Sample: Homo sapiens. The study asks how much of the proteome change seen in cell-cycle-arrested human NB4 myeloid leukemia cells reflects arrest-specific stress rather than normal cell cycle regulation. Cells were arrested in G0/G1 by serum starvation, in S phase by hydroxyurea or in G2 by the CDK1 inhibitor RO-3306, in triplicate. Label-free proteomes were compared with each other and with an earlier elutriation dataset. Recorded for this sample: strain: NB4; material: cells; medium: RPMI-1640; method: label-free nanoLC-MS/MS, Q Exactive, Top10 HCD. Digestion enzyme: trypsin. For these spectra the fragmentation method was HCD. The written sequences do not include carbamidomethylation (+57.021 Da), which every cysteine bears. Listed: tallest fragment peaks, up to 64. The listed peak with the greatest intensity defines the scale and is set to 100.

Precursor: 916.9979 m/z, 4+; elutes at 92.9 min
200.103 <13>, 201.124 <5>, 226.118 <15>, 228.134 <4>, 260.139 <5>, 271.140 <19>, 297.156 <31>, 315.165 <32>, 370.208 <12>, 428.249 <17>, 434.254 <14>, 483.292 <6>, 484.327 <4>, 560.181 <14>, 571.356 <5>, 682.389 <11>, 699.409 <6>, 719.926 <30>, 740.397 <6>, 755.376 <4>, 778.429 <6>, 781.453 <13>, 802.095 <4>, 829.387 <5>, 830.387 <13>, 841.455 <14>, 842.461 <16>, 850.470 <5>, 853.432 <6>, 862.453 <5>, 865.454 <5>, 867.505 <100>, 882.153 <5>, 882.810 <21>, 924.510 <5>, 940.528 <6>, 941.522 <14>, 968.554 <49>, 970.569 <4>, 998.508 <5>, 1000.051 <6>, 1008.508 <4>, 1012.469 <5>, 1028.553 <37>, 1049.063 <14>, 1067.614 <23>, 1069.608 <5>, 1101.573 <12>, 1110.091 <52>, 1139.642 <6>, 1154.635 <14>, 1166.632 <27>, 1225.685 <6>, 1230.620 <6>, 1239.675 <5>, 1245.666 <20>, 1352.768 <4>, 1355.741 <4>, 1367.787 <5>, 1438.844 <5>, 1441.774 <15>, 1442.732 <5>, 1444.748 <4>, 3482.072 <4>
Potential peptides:
* AQAVLQAVTAVQTANTPLSGTTVSESAVTPAQSPVLR with an M+1 precursor (85%)
Mods: none
Matched intensity: 42%
Cleavages seen: 16 of 36
Source protein: Polypyrimidine tract-binding protein 2 (PTBP2, Q9UKA9)
Species: Homo sapiens
Precursor neutral mass: 3663.962 Da (M+1 peak)
Residues the ladder does not order: A1-Q2, Q6-A7, T9-A14, N15-T16, P17-V23, S24-E25, S26-A27, P30-A31, P34-R37
Assigned peaks:
- b2, 200.103
- b3, 271.140
- PAQ internal, 297.156
- b4, 370.208
- y8 2+, 434.254
- b5, 483.292
- y4, 484.327
- y5, 571.356
- b7, 682.389
- y6, 699.409
- b8, 781.453
- y8-NH3, 850.470
- y8, 867.505
- y9, 968.554
- y21 2+, 1049.063
- y10, 1067.614
- y12, 1225.685
- b14, 1352.768
- y14, 1441.774